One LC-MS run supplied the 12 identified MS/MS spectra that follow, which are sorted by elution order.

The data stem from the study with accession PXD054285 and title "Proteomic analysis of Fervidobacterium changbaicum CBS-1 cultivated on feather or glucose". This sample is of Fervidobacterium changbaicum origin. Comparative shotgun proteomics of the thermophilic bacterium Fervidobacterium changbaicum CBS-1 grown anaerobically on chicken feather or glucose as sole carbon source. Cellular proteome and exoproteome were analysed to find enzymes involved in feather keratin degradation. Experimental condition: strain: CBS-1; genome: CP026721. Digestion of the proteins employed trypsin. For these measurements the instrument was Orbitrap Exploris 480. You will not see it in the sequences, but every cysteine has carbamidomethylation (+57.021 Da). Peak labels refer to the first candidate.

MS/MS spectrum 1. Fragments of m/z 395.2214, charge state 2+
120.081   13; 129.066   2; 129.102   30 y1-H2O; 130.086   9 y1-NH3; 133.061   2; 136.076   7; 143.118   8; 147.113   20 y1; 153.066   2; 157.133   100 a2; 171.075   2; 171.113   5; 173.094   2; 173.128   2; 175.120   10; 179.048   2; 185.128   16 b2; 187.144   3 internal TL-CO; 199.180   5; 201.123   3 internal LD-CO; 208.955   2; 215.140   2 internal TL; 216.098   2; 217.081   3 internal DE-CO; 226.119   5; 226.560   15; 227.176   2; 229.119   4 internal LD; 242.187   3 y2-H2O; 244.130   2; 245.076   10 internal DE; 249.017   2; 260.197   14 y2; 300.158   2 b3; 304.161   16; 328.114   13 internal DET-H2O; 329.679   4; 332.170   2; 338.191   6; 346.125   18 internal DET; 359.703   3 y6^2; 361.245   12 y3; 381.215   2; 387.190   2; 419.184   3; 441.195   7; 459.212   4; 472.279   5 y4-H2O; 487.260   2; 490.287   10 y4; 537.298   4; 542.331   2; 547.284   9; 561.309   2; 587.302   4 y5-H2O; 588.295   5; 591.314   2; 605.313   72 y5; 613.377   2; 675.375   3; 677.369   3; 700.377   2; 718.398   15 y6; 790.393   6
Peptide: ALDETLK (99%)
Protein's organism: Fervidobacterium changbaicum | Order taken from the database: none

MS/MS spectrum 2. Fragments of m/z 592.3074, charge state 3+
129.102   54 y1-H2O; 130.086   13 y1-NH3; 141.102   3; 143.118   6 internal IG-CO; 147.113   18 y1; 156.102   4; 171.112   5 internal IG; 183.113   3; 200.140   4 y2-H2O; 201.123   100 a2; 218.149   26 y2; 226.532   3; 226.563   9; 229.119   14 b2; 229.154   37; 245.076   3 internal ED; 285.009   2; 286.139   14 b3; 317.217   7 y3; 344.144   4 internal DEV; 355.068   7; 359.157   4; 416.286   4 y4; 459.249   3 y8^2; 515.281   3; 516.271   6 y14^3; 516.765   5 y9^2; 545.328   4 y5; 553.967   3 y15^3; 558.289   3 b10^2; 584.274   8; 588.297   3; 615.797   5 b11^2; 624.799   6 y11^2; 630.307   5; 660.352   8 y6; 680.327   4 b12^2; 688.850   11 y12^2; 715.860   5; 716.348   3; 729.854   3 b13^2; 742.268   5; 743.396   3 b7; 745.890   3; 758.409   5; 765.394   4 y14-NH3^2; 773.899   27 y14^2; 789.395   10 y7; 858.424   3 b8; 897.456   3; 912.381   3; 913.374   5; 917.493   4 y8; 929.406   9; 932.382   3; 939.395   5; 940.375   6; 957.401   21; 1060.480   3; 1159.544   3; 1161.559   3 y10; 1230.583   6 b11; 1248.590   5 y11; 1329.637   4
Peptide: DIGLKSEDKEDEVVAK (99%)
Protein's organism: Fervidobacterium changbaicum | Order taken from the database: none

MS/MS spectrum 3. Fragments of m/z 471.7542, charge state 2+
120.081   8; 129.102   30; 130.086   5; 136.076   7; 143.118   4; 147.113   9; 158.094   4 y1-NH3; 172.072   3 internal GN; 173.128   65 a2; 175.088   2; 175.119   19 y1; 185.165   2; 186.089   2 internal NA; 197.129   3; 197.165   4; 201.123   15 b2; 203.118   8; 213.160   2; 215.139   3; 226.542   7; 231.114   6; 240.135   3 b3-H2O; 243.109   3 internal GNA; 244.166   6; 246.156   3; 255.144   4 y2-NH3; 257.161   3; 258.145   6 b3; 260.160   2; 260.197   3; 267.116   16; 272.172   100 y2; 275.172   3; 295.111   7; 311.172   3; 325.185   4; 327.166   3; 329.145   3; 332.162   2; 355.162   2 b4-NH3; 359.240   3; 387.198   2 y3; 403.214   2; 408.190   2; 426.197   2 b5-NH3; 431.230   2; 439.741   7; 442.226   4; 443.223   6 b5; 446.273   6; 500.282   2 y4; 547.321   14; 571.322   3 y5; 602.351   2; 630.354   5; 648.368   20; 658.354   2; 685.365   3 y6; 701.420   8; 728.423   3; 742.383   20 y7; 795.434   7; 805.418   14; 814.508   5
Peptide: SLGNAIDPR (99%)
Protein's organism: Fervidobacterium changbaicum | Order taken from the database: S1-L2
Likely also present: M[+15.9949]FTTSIAR/2 at m/z 471.74, with y2 246.16, b2 295.11, y3 359.24, y4 446.27, y5 547.32, y6 648.37, y7 795.43

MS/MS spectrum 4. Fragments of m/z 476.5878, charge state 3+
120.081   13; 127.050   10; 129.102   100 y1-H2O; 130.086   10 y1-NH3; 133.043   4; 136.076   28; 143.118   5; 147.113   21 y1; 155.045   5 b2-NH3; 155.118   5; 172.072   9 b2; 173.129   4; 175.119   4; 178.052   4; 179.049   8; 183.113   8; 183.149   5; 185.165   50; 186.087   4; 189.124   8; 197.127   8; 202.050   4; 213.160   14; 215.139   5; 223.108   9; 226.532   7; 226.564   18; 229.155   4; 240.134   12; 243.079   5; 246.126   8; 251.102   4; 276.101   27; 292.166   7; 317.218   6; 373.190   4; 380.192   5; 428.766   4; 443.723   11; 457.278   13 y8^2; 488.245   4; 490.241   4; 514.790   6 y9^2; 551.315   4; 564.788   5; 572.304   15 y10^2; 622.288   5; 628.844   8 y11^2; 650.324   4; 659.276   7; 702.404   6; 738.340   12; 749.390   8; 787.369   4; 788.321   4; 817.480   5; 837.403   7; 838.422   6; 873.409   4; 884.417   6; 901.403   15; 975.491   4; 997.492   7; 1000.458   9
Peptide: GNIDDLRESPALK (99%)
Protein's organism: Fervidobacterium changbaicum | Order taken from the database: G1-N2, L6-L12

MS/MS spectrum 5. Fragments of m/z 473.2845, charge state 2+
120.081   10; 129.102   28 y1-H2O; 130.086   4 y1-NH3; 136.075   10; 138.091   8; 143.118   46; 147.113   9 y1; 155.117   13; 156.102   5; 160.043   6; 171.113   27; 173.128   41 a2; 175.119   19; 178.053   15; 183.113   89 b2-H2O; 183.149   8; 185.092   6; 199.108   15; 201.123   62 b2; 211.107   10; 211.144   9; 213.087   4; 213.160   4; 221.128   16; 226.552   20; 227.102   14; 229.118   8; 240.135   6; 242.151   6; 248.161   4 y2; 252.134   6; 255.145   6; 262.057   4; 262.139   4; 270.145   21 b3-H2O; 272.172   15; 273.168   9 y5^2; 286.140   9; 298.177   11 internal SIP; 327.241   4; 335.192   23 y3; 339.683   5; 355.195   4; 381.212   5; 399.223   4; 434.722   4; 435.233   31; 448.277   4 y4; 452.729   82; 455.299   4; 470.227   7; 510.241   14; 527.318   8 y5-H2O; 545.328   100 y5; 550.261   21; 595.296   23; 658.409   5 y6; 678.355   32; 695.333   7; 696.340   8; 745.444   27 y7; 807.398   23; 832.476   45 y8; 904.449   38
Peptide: ISSIPLSTK (99%)
Protein's organism: Fervidobacterium changbaicum | Order taken from the database: none
Likely also present: EVGLDPEKDYPR/3 at m/z 473.24, with y1 175.12, b2 229.12, y2 272.17, b3 286.14, b4 399.22, y3 435.23, y4 550.26, y5 678.36, y6 807.40, y7 904.45

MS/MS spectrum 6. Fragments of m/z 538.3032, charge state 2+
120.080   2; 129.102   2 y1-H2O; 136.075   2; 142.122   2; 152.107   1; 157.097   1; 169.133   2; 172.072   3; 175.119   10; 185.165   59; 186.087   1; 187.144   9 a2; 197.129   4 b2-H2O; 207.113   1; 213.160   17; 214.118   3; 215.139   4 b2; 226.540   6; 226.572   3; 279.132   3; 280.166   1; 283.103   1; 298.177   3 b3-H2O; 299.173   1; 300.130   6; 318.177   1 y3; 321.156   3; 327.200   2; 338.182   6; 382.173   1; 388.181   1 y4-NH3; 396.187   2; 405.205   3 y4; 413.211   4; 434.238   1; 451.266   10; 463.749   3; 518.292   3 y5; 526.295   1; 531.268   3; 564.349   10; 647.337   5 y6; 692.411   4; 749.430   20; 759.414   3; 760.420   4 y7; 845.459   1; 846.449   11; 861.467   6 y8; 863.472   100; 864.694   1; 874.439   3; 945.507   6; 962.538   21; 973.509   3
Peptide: LTTLELSNGK (90%)
Protein's organism: Fervidobacterium changbaicum | Order taken from the database: L1-T2, N8-K10
Likely also present: IVNGQIIYR/2 at m/z 538.32, with y1 175.12, b2 213.16, b3 327.20, y2 338.18, y3 451.27, y4 564.35, y5 692.41, y6 749.43, y7 863.47, y8 962.54

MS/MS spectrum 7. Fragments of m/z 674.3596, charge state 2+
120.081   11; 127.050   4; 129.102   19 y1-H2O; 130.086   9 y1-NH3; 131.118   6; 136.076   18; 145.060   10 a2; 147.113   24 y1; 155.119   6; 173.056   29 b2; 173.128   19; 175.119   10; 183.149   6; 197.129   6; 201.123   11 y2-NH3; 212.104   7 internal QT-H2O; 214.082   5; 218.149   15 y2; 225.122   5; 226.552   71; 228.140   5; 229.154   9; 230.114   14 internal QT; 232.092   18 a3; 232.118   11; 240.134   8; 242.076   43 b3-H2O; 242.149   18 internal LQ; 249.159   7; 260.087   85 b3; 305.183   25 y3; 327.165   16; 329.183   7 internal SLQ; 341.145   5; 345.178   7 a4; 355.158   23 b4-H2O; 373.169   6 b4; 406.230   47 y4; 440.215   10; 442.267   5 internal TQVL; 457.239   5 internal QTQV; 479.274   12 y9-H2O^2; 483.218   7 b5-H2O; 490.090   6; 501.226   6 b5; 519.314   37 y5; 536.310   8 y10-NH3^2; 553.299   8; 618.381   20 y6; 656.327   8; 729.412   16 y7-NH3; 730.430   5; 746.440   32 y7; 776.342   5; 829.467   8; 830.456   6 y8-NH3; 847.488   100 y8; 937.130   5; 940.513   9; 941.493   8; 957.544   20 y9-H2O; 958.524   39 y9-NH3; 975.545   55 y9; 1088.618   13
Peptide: DGSLQTQVLTSAK (99%)
Protein's organism: Fervidobacterium changbaicum | Order taken from the database: D1-G2

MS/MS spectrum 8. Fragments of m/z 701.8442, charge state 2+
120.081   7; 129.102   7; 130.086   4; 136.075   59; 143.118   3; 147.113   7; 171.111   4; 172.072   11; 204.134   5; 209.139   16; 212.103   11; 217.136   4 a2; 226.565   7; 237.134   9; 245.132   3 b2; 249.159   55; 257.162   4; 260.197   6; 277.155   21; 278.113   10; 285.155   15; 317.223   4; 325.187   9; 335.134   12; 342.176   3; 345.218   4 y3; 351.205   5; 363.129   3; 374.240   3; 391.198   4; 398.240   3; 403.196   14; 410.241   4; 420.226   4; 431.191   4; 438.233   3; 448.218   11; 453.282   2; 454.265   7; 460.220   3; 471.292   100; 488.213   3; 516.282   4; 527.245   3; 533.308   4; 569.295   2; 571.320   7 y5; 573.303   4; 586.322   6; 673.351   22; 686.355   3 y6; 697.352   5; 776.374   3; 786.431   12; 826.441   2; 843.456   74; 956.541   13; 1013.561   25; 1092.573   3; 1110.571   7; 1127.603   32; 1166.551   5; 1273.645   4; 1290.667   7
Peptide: MLMNNLDPEVAR (90%)
Protein's organism: Fervidobacterium changbaicum | Order taken from the database: M1-L2, M3-L6, P8-E9, V10-R12
Likely also present: IYNGLGLSDPNLK/2 at m/z 702.38, with y1 147.11, y2 260.20, b2 277.16, y3 374.24, b3 391.20, b4 448.22, y4 471.29, y5 586.32, y6 673.35, y7 786.43, y8 843.46, y9 956.54, y10 1013.56, y11 1127.60, y12 1290.67

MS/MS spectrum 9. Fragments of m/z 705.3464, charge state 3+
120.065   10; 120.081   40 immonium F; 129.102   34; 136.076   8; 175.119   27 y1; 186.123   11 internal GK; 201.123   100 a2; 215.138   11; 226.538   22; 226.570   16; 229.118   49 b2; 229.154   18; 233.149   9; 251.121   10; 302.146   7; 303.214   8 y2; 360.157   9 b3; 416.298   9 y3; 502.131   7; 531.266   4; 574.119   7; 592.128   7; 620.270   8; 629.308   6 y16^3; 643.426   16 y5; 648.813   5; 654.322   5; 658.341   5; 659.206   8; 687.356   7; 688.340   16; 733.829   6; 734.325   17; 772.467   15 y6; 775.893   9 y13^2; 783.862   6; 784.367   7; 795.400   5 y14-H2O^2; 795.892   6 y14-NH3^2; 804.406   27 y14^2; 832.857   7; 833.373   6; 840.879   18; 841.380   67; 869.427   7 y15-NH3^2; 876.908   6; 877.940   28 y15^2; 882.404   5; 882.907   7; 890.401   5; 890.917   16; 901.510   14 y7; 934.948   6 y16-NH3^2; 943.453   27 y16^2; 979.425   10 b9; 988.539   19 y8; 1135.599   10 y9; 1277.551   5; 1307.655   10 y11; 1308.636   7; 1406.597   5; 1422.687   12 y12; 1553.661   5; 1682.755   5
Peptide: DIMFGKDGDFSEENLIKR (99%)
Protein's organism: Fervidobacterium changbaicum | Order taken from the database: D1-I2, G8-D9, N14-L15

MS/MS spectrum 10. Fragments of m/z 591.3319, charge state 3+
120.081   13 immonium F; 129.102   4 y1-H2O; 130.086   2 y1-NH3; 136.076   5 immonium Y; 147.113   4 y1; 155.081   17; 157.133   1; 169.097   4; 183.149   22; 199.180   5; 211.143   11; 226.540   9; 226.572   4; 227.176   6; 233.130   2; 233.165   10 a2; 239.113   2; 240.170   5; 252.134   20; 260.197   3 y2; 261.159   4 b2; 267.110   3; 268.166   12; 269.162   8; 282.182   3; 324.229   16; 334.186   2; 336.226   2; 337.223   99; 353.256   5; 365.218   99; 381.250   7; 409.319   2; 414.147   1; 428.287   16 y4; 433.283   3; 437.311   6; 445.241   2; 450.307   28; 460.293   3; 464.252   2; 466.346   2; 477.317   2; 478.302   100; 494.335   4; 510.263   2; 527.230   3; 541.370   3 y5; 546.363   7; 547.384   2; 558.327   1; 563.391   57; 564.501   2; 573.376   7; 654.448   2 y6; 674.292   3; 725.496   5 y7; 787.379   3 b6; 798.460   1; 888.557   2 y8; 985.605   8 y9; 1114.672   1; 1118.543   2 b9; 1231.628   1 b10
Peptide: IFLM[+15.9949]HEPYALLPAIK (90%)
Protein's organism: Fervidobacterium changbaicum | Order taken from the database: I1-F2, L3-E6, P12-A13

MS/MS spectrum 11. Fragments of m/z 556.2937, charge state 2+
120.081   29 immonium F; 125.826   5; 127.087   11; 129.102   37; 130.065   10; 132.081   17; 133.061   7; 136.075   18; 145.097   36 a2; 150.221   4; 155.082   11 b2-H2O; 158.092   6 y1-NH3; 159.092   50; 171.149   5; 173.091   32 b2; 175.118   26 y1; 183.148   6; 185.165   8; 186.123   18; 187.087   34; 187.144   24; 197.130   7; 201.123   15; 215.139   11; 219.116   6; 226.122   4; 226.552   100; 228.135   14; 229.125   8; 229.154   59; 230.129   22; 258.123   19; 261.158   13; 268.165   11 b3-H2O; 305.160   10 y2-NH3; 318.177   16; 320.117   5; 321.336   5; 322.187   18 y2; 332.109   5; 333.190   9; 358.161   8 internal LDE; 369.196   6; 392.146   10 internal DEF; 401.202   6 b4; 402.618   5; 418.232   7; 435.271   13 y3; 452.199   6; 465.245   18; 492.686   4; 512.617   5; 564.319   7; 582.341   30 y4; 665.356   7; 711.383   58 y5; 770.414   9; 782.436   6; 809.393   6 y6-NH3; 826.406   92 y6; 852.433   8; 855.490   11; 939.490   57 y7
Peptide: ATLDEFLFR (99%)
Protein's organism: Fervidobacterium changbaicum | Order taken from the database: A1-T2

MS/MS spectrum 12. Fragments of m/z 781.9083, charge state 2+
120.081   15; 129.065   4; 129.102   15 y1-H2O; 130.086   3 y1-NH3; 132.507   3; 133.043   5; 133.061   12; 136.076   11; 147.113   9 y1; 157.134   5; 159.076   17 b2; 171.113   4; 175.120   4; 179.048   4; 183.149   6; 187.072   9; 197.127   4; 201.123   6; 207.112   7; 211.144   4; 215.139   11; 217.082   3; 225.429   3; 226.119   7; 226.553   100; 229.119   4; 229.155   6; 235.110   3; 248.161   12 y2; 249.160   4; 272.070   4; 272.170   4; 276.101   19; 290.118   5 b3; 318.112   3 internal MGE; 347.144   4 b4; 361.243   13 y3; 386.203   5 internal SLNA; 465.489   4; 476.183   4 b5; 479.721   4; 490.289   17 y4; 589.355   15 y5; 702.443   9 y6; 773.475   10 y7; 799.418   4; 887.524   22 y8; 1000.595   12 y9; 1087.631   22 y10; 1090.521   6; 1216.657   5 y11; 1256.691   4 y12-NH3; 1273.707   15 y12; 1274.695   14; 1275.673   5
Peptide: TGMGESLNAIVELTK (99%)
Protein's organism: Fervidobacterium changbaicum | Order taken from the database: T1-G2